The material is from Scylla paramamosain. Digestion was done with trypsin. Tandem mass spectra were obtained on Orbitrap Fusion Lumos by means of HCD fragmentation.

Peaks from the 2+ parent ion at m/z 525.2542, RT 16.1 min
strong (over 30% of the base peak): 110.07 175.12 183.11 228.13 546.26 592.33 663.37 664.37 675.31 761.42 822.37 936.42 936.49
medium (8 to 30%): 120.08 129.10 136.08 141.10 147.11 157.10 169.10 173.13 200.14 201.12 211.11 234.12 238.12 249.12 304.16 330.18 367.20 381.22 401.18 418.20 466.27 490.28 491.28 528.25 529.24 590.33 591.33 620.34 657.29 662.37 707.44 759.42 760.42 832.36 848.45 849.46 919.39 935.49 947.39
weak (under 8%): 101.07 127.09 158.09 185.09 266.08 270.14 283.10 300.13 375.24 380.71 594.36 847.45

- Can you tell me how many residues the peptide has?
  Peptide length = 8 residues.

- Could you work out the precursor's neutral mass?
  M = (m/z − 1.00728) × 2 = 1048.494 Da.

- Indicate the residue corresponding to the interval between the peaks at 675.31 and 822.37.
  They sit 147.06 apart, and that matches phenylalanine (F) (residue mass 147.07).

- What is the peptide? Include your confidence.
  LNFEQNER - 99%

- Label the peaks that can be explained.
  175.12 (y1); 304.16 (y2); 418.20 (y3); 546.26 (y4); 675.31 (y5); 822.37 (y6); 936.42 (y7); 228.13 (b2); 158.09 (y1-NH3); 401.18 (y3-NH3); 528.25 (y4-H2O); 529.24 (y4-NH3); 657.29 (y5-H2O); 919.39 (y7-NH3); 211.11 (b2-NH3); 200.14 (a2); 101.07 (Imm-Q); 120.08 (Imm-F)

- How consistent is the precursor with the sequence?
  theoretical_mz=525.2542; error=+0.1 ppm.